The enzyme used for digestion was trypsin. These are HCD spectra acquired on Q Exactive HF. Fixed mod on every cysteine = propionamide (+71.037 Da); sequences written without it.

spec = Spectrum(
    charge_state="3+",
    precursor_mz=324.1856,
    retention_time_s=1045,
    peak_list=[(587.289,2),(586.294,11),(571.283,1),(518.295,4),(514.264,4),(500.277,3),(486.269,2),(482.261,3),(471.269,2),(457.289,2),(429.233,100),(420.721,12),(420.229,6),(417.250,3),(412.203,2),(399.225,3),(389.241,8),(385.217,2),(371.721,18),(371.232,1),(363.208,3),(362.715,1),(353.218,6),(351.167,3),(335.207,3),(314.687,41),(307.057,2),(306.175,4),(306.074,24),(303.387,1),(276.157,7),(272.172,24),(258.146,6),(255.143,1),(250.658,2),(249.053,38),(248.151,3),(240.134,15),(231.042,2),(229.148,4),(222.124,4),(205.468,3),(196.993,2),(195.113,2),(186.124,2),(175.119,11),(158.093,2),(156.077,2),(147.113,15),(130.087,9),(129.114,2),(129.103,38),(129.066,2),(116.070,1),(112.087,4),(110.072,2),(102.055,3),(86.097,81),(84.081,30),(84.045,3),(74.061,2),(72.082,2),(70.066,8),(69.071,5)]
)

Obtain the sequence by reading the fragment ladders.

Precursor (3+) at m/z 324.1856: neutral mass 969.535 Da.

y ions: C-terminus first, starting mass water plus a proton (19.018):
y1 175.119: +156.101 = R
y2 272.172: +97.053 = P
y4 457.289: +185.117 = possibly G + K
Remaining mass between the last y ion and MH+: 513.25 = residues left unassigned

b ions in order from the N-terminus, measured from a proton (1.007):
b? 385.217: +384.210 = residues left unassigned
b? 514.264: +129.047 = E
b? 571.283: +57.019 = G
Delta mass, final b ion to full peptide (MH+ minus water): 381.25 = residues left unassigned

Across the two ladders, b 571.283 to the complement of y 272.172: 128.09 = K

Reading, N- to C-terminus: {384.210}EGKPR (unresolved stretches are given as masses).

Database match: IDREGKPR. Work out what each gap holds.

384.210 = IDR (calculated 384.212)
Total: 969.536 Da calculated, 969.535 Da from the precursor.

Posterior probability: 99%
Annotated peaks: 70.066 immonium P, 84.045 immonium E-H2O, 84.081 immonium K-NH3, 86.097 immonium L/I, 102.055 immonium E, 112.087 immonium R-NH3, 129.114 immonium R, 158.093 y1-NH3, 175.119 y1, 186.124 internal-GK, 229.148 y4^2+, 248.151 y6^3+, 255.143 y2-NH3, 272.172 y2, 362.715 y6-H2O^2+, 363.208 y6-NH3^2+, 371.721 y6^2+, 385.217 b3, 420.229 y7-H2O^2+, 420.721 y7-NH3^2+, 429.233 y7^2+, 457.289 y4, 471.269 internal-REGK, 486.269 a4, 514.264 b4, 571.283 b5